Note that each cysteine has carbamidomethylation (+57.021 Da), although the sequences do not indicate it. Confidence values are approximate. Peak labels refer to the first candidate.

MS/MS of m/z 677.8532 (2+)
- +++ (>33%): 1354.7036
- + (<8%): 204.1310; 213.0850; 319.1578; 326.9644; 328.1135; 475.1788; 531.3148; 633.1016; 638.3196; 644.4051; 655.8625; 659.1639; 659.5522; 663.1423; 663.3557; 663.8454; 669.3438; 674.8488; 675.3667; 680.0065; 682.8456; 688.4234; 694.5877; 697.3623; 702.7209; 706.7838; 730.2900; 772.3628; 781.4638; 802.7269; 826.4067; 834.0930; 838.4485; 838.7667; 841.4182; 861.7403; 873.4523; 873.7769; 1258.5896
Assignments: y2 = 204.1310, b2 = 213.0850, y3 = 319.1578, b3 = 328.1135, b4 = 475.1788, y5 = 531.3148, y6 = 644.4051, parent-NH3²⁺ = 669.3438, y7 = 781.4638
Peptide candidates:
1) DPDFVHILVDGK, 85%
PTMs: none
Chemical formula: C62H95N15O19
Precursor error: -0.8 ppm
Intensity explained: 9%
Bonds covered: 8 of 11
Observed mass: 1353.692 Da
Termini: one end was not made by the enzyme

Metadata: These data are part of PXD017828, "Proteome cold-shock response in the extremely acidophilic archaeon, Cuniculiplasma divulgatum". Material from Cuniculiplasma divulgatum was analysed. The study asks how the acidophilic archaeon Cuniculiplasma divulgatum responds to a short cold shock. Triplicate exponential cultures grown at 37 °C were split; one half was placed at 0 °C for 3 h while the other half stayed at 37 °C, and intracellular proteomes were compared by label-free quantification. Sample conditions: strain: S5 (JCM 30642T); material: cells; medium: modified DSMZ medium 88. The proteins underwent trypsin digestion.